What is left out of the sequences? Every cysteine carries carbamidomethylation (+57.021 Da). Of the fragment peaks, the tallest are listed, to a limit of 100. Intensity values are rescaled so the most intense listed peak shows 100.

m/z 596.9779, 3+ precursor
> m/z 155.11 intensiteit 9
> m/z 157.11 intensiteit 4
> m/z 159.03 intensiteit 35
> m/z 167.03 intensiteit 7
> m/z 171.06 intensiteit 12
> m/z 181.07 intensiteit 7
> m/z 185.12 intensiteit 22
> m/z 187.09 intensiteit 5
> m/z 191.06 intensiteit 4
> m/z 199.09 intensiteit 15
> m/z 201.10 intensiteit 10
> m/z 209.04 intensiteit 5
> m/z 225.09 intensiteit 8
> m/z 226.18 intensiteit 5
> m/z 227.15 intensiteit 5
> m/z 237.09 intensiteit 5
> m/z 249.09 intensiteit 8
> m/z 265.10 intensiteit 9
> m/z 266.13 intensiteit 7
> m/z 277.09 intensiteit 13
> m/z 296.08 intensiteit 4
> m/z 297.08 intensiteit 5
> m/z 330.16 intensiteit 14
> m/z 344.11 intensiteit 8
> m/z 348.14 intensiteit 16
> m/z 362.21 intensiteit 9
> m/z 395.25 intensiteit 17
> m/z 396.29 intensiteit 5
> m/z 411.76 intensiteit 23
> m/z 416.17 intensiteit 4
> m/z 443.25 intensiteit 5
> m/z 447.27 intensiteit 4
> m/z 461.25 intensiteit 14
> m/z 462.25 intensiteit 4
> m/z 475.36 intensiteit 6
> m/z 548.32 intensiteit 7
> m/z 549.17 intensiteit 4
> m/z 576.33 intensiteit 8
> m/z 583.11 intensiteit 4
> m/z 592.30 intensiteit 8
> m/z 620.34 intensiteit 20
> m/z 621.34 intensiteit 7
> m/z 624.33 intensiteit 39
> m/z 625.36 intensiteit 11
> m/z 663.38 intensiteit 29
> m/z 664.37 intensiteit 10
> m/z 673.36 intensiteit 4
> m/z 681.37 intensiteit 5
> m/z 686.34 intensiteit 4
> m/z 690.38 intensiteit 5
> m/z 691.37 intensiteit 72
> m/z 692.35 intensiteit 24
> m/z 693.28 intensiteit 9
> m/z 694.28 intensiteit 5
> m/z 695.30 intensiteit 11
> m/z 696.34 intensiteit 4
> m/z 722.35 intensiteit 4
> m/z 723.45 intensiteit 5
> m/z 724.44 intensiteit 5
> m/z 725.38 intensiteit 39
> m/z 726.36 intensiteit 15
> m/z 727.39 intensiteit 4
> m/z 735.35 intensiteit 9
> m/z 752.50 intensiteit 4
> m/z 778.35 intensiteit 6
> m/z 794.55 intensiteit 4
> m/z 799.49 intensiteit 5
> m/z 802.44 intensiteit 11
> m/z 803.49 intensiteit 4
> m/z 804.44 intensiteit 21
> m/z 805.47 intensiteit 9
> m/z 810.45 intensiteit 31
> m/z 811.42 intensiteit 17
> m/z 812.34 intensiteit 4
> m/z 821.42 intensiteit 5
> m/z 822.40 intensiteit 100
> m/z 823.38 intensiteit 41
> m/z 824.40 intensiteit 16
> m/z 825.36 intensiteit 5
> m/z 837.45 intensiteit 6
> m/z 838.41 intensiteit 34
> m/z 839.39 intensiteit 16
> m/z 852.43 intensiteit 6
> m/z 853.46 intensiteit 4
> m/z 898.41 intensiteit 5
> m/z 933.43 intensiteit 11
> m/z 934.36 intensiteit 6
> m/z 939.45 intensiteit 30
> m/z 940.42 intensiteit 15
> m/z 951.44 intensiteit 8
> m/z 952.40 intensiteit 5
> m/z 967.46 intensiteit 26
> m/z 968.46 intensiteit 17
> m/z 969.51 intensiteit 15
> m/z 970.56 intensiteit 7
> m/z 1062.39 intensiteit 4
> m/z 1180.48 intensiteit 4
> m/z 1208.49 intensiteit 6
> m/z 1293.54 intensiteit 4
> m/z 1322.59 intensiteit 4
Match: DIR[Label:13C(6)15N(4)]PGAAFEPTYIYR[Label:13C(6)15N(4)] (confidence 0.99)
Mods: a heavy SILAC label on R3 and a heavy SILAC label on R15
Cleavages seen: 11 of 14
From protein: Ubiquitin carboxyl-terminal hydrolase 10 (USP10, Q14694)
Residues: 492-506
Measured neutral mass: 1787.912 Da
Fragment matches:
y1	185.12
y2	348.14
y3	461.25
y4	624.33
y5	725.38
y6	822.40
y6 2+	411.76
y7	951.44
y14 2+	837.45
b3	395.25
b6	620.34
b7	691.37
b8	838.41
b9	967.46
y2-H2O	330.16
y3-H2O	443.25
y6-H2O	804.44
y7-H2O	933.43
y9-H2O 2+	576.33
b7-H2O	673.36
b8-NH3	821.42
a2	201.10
a6	592.30
b3 isotope	396.29
y3 isotope	462.25
b6 isotope	621.34
y4 isotope	625.36
b7 isotope	692.35
y5 isotope	726.36
y6-H2O isotope	805.47
y6 isotope	823.38
b8 isotope	839.39
y7-H2O isotope	934.36
y7 isotope	952.40
b9 isotope	968.46

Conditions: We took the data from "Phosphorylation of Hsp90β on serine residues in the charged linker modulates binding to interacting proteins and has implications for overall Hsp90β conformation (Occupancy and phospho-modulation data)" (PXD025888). Source organism: Homo sapiens. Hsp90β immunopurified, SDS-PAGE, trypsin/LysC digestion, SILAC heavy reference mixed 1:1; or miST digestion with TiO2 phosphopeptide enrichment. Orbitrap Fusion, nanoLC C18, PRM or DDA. For these measurements the instrument was Orbitrap Fusion. Low-resolution MS/MS; allow 0.5 m/z on fragment masses.